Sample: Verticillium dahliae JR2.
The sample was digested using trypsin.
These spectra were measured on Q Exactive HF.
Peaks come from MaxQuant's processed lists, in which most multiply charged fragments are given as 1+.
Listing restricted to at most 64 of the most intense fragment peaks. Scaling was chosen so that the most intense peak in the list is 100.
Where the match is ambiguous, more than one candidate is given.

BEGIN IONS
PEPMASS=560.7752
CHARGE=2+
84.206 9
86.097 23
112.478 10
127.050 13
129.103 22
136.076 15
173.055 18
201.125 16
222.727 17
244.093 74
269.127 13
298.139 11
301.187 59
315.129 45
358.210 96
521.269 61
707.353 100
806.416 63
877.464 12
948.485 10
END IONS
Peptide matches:
1. GDAAVWYGPGK, confident, 99%
Chemical formula: C52H73N13O15 | Mass error: +0.8 ppm | Backbone bonds with an ion: 7 of 10 | Protein's organism: Verticillium dahliae
Interpreted peaks: {"707.35": "y6+", "358.21": "y4+", "244.09": "b3+", "806.42": "y7+", "521.27": "y5+", "301.19": "y3+", "315.13": "b4+", "129.10": "y1-H2O+", "173.06": "b2+", "136.08": "imm Y", "877.46": "y8+", "948.49": "y9+"}